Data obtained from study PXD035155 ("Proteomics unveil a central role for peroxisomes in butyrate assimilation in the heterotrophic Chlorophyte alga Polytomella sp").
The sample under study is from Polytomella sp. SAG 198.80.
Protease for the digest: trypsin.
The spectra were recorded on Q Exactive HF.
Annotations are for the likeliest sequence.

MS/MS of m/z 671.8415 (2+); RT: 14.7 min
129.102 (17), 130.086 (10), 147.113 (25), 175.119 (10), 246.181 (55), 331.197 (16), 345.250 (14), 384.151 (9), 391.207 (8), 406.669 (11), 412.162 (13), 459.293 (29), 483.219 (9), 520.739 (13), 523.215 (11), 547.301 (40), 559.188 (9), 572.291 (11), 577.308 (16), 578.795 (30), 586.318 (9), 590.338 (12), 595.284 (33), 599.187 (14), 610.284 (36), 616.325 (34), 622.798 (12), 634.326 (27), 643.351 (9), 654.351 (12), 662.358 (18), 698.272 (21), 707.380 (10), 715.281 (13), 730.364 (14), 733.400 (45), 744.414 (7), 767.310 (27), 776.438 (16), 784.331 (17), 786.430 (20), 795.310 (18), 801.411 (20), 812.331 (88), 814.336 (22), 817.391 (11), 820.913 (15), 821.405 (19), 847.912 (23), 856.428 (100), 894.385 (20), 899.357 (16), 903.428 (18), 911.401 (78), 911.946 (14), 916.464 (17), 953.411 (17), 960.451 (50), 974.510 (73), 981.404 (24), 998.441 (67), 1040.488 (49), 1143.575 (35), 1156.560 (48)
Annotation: 147.113: y1; 246.181: y2; 345.250: y3; 459.293: y4; 610.284: y5; 903.428: y8; 960.451: y9; 1156.560: y11; 578.795: y11^2; 577.308: b6; 634.326: b7; 733.400: b8; 998.441: b10; 129.102: y1-H2O; 130.086: y1-NH3; 616.325: b7-H2O; 981.404: b10-NH3; 391.207: internal PVGH; 547.301: internal PVGHGV
Putative peptide: VSPVGHGVC[Trioxidation]NVVK (90%)
Precursor mass error: -2.0 ppm
Intensity explained: 37%
Bond coverage: 10 of 12
Protein: Plastid triose phosphate/phosphate translocator (A6XGR6)
Neutral mass: 1341.668 Da
Order not shown by the fragments: V1-S2, P3-V4